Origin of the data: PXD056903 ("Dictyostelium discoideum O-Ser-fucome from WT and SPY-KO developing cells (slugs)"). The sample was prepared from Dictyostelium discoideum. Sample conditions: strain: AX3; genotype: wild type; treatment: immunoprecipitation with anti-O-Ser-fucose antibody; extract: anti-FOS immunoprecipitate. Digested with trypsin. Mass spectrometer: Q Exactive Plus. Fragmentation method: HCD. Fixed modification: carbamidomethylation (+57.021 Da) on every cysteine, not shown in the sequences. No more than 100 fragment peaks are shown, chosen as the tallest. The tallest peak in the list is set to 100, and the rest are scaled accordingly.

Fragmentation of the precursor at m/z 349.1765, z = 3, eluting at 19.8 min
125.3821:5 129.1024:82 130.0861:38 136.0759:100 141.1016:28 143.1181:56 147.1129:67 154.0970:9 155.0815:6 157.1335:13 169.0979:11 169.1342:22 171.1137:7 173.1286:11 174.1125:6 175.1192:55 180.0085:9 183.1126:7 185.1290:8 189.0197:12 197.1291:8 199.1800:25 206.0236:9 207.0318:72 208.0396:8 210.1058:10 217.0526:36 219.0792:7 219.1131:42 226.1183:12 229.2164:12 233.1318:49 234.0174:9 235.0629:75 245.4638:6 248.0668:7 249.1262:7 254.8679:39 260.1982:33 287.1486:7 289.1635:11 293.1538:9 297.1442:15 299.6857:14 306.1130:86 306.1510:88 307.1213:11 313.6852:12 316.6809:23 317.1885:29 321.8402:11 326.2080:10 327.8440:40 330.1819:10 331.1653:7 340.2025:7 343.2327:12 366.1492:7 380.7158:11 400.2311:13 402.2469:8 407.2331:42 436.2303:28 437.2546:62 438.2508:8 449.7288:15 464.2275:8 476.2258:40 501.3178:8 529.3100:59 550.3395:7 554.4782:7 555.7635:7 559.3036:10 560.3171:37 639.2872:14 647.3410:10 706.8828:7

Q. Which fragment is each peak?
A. 147.1129 (y1 +K), 260.1982 (y2 +I), 407.2331 (y3 +M[Oxidation]), 449.7288 (y7++), 210.1058 (b3++ +FRD), 476.2258 (b4 +G), 639.2872 (b5 +Y), 129.1024 (y1-H2O), 130.0861 (y1-NH3), 343.2327 (y3-CH4SO), 287.1486 (b2-NH3), 327.8440 (precursor-CH4SO+++), 136.0759 (immonium Y)

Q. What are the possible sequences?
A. FRDGYM[Oxidation]IK, probability 99%

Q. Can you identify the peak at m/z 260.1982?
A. The peak at m/z 260.1982 belongs to y2, i.e. the last 2 residues (IK), charge 1+.